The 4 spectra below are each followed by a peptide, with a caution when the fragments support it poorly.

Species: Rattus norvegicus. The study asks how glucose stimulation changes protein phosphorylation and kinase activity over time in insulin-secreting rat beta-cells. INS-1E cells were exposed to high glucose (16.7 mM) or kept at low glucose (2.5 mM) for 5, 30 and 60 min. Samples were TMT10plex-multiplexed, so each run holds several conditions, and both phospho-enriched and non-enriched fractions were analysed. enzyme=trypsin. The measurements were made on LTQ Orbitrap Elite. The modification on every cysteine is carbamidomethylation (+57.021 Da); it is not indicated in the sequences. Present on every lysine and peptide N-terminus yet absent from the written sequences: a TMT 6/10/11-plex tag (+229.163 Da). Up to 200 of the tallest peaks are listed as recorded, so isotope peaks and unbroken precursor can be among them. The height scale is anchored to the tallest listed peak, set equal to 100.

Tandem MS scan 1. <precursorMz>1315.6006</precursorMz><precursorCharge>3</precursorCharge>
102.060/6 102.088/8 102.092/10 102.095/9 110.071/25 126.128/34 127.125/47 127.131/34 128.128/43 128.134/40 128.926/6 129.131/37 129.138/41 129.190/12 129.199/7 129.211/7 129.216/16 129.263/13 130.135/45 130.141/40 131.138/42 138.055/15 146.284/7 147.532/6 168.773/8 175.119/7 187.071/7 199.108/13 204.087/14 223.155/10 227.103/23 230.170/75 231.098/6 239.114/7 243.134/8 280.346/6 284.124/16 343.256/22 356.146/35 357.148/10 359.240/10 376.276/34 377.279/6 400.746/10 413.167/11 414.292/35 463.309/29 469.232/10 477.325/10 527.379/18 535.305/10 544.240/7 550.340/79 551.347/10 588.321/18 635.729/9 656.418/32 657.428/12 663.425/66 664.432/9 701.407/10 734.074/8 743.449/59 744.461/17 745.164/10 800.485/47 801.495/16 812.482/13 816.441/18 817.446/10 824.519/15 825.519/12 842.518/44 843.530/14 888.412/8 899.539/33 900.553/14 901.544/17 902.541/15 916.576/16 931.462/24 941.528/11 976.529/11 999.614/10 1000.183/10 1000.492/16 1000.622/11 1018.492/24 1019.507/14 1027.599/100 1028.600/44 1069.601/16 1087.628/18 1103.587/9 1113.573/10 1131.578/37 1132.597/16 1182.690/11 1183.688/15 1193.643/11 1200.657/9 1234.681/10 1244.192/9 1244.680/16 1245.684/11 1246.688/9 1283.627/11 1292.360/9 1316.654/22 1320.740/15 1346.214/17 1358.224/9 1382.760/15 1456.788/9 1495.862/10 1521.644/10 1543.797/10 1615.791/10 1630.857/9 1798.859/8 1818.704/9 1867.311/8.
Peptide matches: {"IALESVGQPEELMESDNCS(ph)GGDDDWTHLSSK": 0.50, "IALESVGQPEELMES(ph)DNCSGGDDDWTHLSSK": 0.45}
The doubt is over which residue is modified.
Source protein: Sequestosome-1 (Sqstm1, O08623)
Location: 313-343
Ions assigned, assuming the first: [(376.276, "y1+"), (463.309, "y2+"), (550.340, "y3+"), (663.425, "y4+"), (800.485, "y5+"), (400.746, "y5++"), (901.544, "y6+"), (343.256, "b1+"), (414.292, "b2+"), (527.379, "b3+"), (656.418, "b4+"), (743.449, "b5+"), (842.518, "b6+"), (899.539, "b7+"), (1027.599, "b8+"), (223.155, "y2-H2O++"), (1069.601, "y7-H2O+"), (535.305, "y7-H2O++"), (824.519, "b6-H2O+"), (199.108, "int PE-CO"), (227.103, "int PE"), (239.114, "int TH"), (243.134, "int LE"), (356.146, "int PEE"), (469.232, "int PEEL"), (110.071, "H immonium"), (230.170, "intact tag"), (126.128, "reporter"), (127.125, "reporter"), (127.131, "reporter"), (128.128, "reporter"), (128.134, "reporter"), (129.131, "reporter"), (129.138, "reporter"), (130.135, "reporter"), (130.141, "reporter"), (131.138, "reporter"), (357.148, "int PEE M+1"), (377.279, "y1+ M+1"), (551.347, "y3+ M+1"), (664.432, "y4+ M+1"), (801.495, "y5+ M+1"), (825.519, "b6-H2O+ M+1"), (902.541, "y6+ M+1"), (1028.600, "b8+ M+1")]

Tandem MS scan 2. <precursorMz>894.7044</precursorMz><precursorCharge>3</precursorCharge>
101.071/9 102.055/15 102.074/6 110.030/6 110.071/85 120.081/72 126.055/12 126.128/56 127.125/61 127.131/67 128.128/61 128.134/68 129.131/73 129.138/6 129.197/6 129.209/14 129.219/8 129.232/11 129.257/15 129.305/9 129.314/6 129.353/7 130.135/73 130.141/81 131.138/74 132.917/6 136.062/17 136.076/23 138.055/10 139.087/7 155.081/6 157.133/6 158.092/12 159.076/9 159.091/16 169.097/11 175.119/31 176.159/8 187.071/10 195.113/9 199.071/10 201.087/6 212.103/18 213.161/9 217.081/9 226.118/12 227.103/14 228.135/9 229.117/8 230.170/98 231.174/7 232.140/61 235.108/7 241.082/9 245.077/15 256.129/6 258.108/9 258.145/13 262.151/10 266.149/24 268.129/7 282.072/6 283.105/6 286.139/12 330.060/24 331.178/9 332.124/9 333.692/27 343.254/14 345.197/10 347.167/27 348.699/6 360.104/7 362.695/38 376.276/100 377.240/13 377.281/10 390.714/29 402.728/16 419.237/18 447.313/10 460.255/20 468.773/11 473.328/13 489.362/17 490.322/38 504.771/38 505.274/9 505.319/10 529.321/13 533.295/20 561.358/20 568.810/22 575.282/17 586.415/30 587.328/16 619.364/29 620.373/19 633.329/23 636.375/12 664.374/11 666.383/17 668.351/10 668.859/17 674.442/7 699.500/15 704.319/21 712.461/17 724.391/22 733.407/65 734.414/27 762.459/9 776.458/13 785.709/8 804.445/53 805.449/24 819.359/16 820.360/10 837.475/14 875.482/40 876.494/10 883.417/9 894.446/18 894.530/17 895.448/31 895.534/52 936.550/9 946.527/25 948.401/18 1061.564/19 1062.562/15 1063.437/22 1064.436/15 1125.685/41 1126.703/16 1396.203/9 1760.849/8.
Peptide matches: {"FLENAAADFS(ph)DEDEDEDIDGR": 0.99}
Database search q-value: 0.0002
Ions assigned: [(175.119, "y1+"), (232.140, "y2+"), (347.167, "y3+"), (460.255, "y4+"), (575.282, "y5+"), (704.319, "y6+"), (819.359, "y7+"), (948.401, "y8+"), (377.240, "b1+"), (490.322, "b2+"), (619.364, "b3+"), (733.407, "b4+"), (804.445, "b5+"), (875.482, "b6+"), (946.527, "b7+"), (1061.564, "b8+"), (158.092, "y1-NH3+"), (258.108, "int AAD"), (286.139, "int IDG"), (360.104, "int DED"), (102.055, "E immonium"), (120.081, "F immonium"), (230.170, "intact tag"), (126.128, "reporter"), (127.125, "reporter"), (127.131, "reporter"), (128.128, "reporter"), (128.134, "reporter"), (129.131, "reporter"), (129.138, "reporter"), (130.135, "reporter"), (130.141, "reporter"), (131.138, "reporter"), (231.174, "intact tag M+1"), (620.373, "b3+ M+1"), (734.414, "b4+ M+1"), (805.449, "b5+ M+1"), (820.360, "y7+ M+1"), (1062.562, "b8+ M+1")]

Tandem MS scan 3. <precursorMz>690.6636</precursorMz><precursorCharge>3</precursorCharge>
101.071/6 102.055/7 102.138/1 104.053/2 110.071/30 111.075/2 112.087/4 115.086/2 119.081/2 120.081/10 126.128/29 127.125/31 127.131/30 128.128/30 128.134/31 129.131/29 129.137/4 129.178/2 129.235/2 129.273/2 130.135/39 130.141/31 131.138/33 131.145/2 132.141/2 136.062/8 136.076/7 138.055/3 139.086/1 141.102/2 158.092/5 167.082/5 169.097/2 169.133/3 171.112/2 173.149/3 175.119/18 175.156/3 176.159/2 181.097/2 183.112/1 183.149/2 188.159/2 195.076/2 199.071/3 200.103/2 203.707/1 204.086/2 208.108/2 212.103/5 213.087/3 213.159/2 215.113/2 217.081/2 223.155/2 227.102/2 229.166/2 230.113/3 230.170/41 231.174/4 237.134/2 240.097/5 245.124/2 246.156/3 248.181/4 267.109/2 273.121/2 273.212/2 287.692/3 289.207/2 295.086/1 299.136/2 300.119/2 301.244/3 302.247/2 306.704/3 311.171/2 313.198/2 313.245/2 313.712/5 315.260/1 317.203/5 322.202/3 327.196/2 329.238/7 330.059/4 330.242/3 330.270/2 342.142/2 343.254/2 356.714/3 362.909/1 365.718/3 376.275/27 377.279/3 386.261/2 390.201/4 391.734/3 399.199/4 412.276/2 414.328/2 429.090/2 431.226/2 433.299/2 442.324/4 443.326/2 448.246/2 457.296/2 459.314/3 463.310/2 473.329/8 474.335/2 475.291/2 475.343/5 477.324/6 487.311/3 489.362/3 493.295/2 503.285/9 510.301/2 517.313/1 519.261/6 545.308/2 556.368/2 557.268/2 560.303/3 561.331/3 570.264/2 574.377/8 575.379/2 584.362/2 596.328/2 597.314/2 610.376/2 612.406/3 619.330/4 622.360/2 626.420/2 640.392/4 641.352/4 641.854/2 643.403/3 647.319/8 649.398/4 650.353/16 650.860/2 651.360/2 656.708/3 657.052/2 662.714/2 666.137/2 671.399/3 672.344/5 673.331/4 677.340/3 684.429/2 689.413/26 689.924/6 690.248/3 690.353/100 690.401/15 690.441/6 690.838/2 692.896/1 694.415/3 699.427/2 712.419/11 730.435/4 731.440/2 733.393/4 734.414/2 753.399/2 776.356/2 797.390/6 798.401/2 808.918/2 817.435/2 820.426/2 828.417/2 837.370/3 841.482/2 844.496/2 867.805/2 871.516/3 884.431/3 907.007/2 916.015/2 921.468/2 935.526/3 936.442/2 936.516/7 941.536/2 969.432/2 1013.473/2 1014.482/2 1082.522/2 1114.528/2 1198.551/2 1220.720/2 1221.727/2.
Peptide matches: {"CIFM(ox)SETQSS(ph)PTK": 0.98}
Ions assigned: [(376.275, "y1+"), (477.324, "y2+"), (574.377, "y3+"), (287.692, "y3++"), (390.201, "b1+"), (503.285, "b2+"), (650.353, "b3+"), (797.390, "b4+"), (1013.473, "b6+"), (459.314, "y2-H2O+"), (556.368, "y3-H2O+"), (643.403, "y4-H3PO4+"), (322.202, "y4-H3PO4++"), (730.435, "y5-H3PO4+"), (365.718, "y5-H3PO4++"), (733.393, "b4-CH4SO+"), (820.426, "b5-CH4SO+"), (475.291, "a2+"), (622.360, "a3+"), (101.071, "Q immonium"), (102.055, "E immonium"), (104.053, "M immonium"), (120.081, "F immonium"), (230.170, "intact tag"), (126.128, "reporter"), (127.125, "reporter"), (127.131, "reporter"), (128.128, "reporter"), (128.134, "reporter"), (129.131, "reporter"), (129.137, "reporter"), (130.135, "reporter"), (130.141, "reporter"), (131.138, "reporter"), (131.145, "reporter"), (132.141, "reporter M+1"), (231.174, "intact tag M+1"), (377.279, "y1+ M+1"), (575.379, "y3+ M+1"), (651.360, "b3+ M+1"), (731.440, "y5-H3PO4+ M+1"), (1014.482, "b6+ M+1")]

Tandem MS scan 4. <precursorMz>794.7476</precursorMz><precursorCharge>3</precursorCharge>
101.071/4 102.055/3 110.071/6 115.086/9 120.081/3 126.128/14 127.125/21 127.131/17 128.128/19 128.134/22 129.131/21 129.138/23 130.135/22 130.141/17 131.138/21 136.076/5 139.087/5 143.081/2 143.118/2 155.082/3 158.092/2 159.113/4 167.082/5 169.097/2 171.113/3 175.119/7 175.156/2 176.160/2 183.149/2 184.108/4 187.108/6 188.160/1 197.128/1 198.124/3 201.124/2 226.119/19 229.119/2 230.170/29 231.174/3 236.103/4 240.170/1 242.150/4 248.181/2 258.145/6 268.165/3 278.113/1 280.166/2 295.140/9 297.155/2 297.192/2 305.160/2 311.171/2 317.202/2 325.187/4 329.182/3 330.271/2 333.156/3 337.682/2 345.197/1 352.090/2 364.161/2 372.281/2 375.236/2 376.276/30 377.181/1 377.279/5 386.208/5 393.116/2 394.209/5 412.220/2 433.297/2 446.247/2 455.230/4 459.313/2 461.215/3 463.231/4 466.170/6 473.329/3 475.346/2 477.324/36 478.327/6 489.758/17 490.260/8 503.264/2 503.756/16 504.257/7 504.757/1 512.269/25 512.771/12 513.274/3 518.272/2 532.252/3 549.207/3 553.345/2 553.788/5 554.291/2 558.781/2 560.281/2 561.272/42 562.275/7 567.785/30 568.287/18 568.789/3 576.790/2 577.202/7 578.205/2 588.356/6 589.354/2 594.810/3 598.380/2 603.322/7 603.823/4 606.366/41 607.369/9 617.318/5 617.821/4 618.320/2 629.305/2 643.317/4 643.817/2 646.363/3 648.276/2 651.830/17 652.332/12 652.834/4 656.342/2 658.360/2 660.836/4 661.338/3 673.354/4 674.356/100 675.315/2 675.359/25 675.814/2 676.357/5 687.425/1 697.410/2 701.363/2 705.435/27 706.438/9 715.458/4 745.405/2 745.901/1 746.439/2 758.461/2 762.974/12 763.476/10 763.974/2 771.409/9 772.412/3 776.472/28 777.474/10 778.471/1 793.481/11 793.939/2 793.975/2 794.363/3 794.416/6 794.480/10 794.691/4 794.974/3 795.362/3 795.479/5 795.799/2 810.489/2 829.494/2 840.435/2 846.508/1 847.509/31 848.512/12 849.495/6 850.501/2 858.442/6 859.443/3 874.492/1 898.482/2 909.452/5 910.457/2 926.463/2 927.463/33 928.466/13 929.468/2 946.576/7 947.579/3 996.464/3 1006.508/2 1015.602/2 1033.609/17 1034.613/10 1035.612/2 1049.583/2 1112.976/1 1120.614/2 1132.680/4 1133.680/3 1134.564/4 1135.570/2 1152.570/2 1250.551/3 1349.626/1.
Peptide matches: {"SEDLPSS(ph)PQVSVAAVETK": 0.98}
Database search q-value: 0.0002
Source protein: TP53-binding protein 1 (Tp53bp1, F1M842)
Location: 264-281
Ions assigned: [(376.276, "y1+"), (477.324, "y2+"), (606.366, "y3+"), (705.435, "y4+"), (776.472, "y5+"), (847.509, "y6+"), (946.576, "y7+"), (1033.609, "y8+"), (1132.680, "y9+"), (317.202, "b1+"), (446.247, "b2+"), (561.272, "b3+"), (674.356, "b4+"), (771.409, "b5+"), (858.442, "b6+"), (1250.551, "b9+"), (1349.626, "b10+"), (459.313, "y2-H2O+"), (588.356, "y3-H2O+"), (687.425, "y4-H2O+"), (758.461, "y5-H2O+"), (829.494, "y6-H2O+"), (1015.602, "y8-H2O+"), (656.342, "b4-H2O+"), (840.435, "b6-H2O+"), (927.463, "b7-H3PO4+"), (1152.570, "b9-H3PO4+"), (646.363, "a4+"), (115.086, "int AA-CO"), (143.081, "int AA"), (143.118, "int VA-CO"), (159.113, "int VS-CO"), (169.097, "int VS-H2O"), (171.113, "int VA"), (187.108, "int VS"), (198.124, "int PQ-CO"), (201.124, "int DL-CO"), (226.119, "int PQ"), (229.119, "int DL"), (242.150, "int VAA"), (258.145, "int SVA"), (325.187, "int PQV"), (329.182, "int SVAA"), (352.090, "int PSS(ph)"), (393.116, "int S(ph)PQ"), (412.220, "int PQVS"), (577.202, "int PSS(ph)PQ"), (101.071, "Q immonium"), (102.055, "E immonium"), (230.170, "intact tag"), (126.128, "reporter"), (127.125, "reporter"), (127.131, "reporter"), (128.128, "reporter"), (128.134, "reporter"), (129.131, "reporter"), (129.138, "reporter"), (130.135, "reporter"), (130.141, "reporter"), (131.138, "reporter"), (231.174, "intact tag M+1"), (377.279, "y1+ M+1"), (478.327, "y2+ M+1"), (562.275, "b3+ M+1"), (578.205, "int PSS(ph)PQ M+1"), (607.369, "y3+ M+1"), (675.359, "b4+ M+1"), (676.357, "b4+ M+2"), (706.438, "y4+ M+1"), (772.412, "b5+ M+1"), (777.474, "y5+ M+1"), (778.471, "y5+ M+2"), (848.512, "y6+ M+1"), (859.443, "b6+ M+1"), (928.466, "b7-H3PO4+ M+1"), (929.468, "b7-H3PO4+ M+2"), (947.579, "y7+ M+1"), (1034.613, "y8+ M+1"), (1035.612, "y8+ M+2"), (1133.680, "y9+ M+1")]